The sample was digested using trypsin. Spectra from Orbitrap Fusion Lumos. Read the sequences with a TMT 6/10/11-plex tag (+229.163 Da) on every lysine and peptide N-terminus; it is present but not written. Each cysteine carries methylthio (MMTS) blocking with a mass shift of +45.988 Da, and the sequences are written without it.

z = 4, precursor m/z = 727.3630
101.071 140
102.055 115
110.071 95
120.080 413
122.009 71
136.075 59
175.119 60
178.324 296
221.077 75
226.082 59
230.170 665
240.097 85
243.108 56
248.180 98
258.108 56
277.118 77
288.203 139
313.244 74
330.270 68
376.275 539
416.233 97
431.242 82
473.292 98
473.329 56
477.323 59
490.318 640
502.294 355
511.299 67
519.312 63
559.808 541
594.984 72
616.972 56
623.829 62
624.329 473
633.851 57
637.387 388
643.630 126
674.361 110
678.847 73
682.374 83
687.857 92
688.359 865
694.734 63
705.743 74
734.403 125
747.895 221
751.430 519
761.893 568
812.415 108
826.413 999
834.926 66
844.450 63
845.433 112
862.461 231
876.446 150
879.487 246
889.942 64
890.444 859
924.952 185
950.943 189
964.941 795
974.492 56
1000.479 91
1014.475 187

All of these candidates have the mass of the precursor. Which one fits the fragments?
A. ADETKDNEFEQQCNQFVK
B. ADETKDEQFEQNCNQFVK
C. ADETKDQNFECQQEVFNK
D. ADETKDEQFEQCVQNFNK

The answer is D, ADETKDEQFEQCVQNFNK.

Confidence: 0.99
Peak labels:
mz,ion
101.071,Imm-Q
102.055,Imm-E
120.080,Imm-F
230.170,intact tag
240.097,int. EQ-H2O
243.108,int. QN
258.108,int. EQ
277.118,int. FE
376.275,y(1)
416.233,b(2)
473.292,y(2)-NH3
490.318,y(2)
502.294,b(5)++
559.808,b(6)++
624.329,b(7)++
637.387,y(3)
688.359,b(8)++
734.403,y(4)-NH3
751.430,y(4)
761.893,b(9)++
826.413,b(10)++
862.461,y(5)-NH3
879.487,y(5)
890.444,b(11)++
964.941,b(12)++
1014.475,b(13)++